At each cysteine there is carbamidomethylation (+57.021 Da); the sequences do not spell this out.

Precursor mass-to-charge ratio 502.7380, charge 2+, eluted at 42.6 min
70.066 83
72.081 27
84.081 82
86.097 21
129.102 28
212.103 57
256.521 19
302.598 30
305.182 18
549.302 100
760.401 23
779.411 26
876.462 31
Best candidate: EDPNPFTGK [90%]
PTMs: none
Observed mass: 1003.461 Da
Residues the ladder does not order: E1-D2, P3-N4, P5-F6, T7-K9
Explained peaks:
549.302 → y5
70.066 → immonium P
84.081 → immonium K-NH3
212.103 → internal-PN
129.102 → y1-H2O
760.401 → y7
305.182 → y3

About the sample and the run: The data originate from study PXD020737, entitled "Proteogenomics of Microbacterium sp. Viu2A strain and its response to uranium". Source species: Microbacterium sp. Sample conditions: strain: Viu2A. Proteins were digested with trypsin. Spectrometer: Q Exactive HF.